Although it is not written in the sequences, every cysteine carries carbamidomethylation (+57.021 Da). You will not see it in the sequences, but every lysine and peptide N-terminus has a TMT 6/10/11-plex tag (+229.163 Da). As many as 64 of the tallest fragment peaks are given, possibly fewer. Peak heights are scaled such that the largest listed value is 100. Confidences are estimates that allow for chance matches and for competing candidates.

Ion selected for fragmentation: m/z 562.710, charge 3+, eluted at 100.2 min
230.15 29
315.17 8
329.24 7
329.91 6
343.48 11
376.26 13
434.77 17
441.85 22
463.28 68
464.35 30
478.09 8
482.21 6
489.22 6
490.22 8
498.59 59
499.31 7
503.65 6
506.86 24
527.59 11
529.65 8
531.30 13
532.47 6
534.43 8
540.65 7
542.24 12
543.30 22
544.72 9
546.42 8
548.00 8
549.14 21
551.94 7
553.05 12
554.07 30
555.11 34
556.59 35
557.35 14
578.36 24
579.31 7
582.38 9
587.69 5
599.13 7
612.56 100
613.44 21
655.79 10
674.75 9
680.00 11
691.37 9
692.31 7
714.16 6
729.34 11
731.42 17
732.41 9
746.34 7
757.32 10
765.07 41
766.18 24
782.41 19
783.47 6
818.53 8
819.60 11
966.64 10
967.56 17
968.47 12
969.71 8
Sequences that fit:
1) VKPVLLN[Deamidated]SK (prob. 99%)
Mods: deamidation on N7 | Molecular formula: C70[13C]12H143N14[15N]3O19 | Intensity explained: 37% | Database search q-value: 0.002 | Observed mass: 1685.108 Da
Peak labels: {"329.24": "b1", "376.26": "y1", "441.85": "b4 2+", "463.28": "y2", "498.59": "b5 2+", "555.11": "b6 2+", "556.59": "precursor-H2O 3+", "578.36": "y3", "579.31": "y3 iso1", "612.56": "b7 2+", "655.79": "b8 2+", "691.37": "y4"}

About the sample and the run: The biological material was derived from Homo sapiens. Proteolytic enzyme: trypsin. Mass spectrometer Orbitrap Fusion, fragmentation CID. MS2 resolution: low (0.5 m/z tolerance).